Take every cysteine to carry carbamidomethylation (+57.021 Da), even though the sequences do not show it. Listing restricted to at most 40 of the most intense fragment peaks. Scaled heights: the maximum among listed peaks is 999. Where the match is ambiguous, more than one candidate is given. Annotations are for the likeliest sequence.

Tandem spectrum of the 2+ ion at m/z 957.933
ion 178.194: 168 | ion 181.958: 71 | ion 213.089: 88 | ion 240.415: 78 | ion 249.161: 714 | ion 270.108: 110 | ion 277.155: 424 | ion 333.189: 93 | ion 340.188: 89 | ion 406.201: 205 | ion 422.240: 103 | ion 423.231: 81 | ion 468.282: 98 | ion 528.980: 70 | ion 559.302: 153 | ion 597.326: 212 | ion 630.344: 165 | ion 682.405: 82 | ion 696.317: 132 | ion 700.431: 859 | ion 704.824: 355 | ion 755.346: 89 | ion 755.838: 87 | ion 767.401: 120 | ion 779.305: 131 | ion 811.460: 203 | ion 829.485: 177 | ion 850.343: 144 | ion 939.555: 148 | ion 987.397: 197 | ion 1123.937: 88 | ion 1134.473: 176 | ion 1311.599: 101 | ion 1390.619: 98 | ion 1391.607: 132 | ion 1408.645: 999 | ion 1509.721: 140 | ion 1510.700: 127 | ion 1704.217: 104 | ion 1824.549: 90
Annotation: 422.240 y3, 559.302 y4, 630.344 y5, 767.401 y6, 1311.599 y11, 1408.645 y12, 704.824 y12^2, 755.346 y13^2, 277.155 b2, 406.201 b3, 1390.619 y12-H2O, 1391.607 y12-NH3, 696.317 y12-NH3^2, 249.161 a2
Call: YLETPGDENEHAHFQK - 0.90
Mods: none; Monoisotopic mass: 1913.8544 Da; Matched intensity: 49%; Bonds covered: 8 of 15; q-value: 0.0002; Source protein: Amyloid-beta precursor protein (APP, P05067); Precursor neutral mass: 1913.851 Da

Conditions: This sample is of Homo sapiens origin. Label-free quantitative proteomics of organelle (mitochondria)-enriched fractions of retinal pigment epithelium from human donor eyes, comparing donors without AMD (Minnesota Grading System stage 1) with donors with early AMD (stage 2). The aim is to find dysregulation of the RPE mitochondrial proteome during the transition from healthy aging to early AMD. Recorded for this sample: material: retinal pigment epithelium, organelle-enriched fraction; clinical group: no AMD (Minnesota Grading System stage 1). Digested with trypsin. The peptides were measured on Orbitrap Fusion Lumos.